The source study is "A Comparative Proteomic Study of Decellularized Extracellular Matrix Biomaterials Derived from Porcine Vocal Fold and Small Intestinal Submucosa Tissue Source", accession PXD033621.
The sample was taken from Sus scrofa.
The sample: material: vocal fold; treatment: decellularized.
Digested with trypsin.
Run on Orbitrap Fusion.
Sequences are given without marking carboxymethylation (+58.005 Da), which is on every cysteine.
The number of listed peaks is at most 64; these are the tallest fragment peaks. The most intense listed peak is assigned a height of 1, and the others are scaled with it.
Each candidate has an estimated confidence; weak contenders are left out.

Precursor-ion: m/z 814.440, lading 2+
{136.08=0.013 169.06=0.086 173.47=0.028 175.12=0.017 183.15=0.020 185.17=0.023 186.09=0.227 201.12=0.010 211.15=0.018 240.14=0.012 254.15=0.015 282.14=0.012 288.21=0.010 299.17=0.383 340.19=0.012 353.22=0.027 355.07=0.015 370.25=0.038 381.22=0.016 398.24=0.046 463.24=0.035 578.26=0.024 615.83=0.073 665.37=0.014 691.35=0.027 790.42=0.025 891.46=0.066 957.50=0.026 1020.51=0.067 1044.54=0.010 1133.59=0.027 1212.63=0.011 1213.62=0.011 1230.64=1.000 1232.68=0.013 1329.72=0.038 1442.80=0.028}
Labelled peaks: none made
Peptide candidates: none found
Neutral mass: 1626.865 Da